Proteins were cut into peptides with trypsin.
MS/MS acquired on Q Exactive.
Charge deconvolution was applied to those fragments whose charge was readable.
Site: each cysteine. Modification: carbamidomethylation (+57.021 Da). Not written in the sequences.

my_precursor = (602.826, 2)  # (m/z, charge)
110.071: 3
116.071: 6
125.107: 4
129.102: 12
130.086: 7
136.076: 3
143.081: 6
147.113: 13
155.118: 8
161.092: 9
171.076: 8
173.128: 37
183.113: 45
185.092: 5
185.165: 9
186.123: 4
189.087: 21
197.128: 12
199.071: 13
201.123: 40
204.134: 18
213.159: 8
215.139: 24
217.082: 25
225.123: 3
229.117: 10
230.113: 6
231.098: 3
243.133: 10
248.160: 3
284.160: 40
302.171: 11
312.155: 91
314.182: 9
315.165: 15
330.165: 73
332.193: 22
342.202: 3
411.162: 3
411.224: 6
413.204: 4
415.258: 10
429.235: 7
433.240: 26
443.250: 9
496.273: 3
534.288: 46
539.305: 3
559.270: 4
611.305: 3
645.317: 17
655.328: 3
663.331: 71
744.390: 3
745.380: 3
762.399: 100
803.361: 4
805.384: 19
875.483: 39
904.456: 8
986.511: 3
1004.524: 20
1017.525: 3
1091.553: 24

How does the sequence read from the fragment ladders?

The precursor ion (m/z 602.826, charge 2+) has a neutral mass of 1203.637 Da.

y-ion ladder, read starting at the C-terminus, from H2O plus a proton (19.018):
y1 147.113: +128.095 = K
y2 204.134: +57.021 = G
y3 332.193: +128.059 = Q
y4 433.240: +101.047 = T
y5 534.288: +101.048 = T
y6 663.331: +129.043 = E
y7 762.399: +99.068 = V
y8 875.483: +113.084 = L/I
y9 1004.524: +129.041 = E
y10 1091.553: +87.029 = S
The gap from the last y ion to the whole peptide (MH+) is 113.09, which corresponds to L/I

Starting from a proton (1.007), the b series reads from the N-terminus:
b2 201.123: +200.116 = possibly L/I + S, or T + V
b3 330.165: +129.042 = E
b4 443.250: +113.085 = L/I

The peptide in the match is LSEIVETTQGK, at 1203.635 Da by calculation. The ladders do not distinguish L from I.

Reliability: 99%
Labelled peaks:
129.102  y1-H2O
130.086  y1-NH3
147.113  y1
173.128  a2
183.113  b2-H2O
185.165  int. IV-CO
186.123  y2-H2O
189.087  int. SE-CO
199.071  int. SE-H2O
201.123  b2
204.134  y2
213.159  int. IV
215.139  int. EI-CO
217.082  int. SE
225.123  int. EI-H2O
229.117  int. VE
230.113  int. TQ
231.098  int. ET
243.133  int. EI
302.171  a3
312.155  b3-H2O
314.182  y3-H2O
315.165  y3-NH3
330.165  b3
332.193  y3
342.202  int. EIV
415.258  a4
429.235  y8-H2O^2
433.240  y4
443.250  b4
534.288  y5
645.317  y6-H2O
663.331  y6
744.390  y7-H2O
762.399  y7
875.483  y8
986.511  y9-H2O
1004.524  y9
1091.553  y10